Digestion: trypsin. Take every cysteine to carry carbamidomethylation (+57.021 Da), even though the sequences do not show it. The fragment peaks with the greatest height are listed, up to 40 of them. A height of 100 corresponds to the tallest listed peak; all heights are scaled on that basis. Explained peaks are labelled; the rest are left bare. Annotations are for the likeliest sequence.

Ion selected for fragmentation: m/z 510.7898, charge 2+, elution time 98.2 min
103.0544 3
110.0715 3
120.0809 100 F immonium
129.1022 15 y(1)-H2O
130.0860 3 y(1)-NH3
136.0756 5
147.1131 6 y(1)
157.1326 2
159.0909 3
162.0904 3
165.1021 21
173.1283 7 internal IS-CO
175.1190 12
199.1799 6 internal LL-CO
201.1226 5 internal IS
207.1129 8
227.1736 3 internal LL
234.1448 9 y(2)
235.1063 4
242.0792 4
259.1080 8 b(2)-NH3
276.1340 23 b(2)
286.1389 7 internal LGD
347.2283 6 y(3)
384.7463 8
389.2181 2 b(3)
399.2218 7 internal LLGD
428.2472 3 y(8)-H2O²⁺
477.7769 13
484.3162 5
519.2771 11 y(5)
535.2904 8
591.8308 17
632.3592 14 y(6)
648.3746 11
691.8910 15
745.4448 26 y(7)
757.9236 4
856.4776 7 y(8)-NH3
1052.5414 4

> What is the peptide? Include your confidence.
* FQLLGDISK - confident, 99%

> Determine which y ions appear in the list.
y1, y2, y3, y5, y6 and y7.

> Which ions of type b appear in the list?
b2 and b3.

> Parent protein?
Sialic acid-binding Ig-like lectin 10 (Siglec10, Q80ZE3), residues 91 to 99; it is shared, with other genes numbering 1.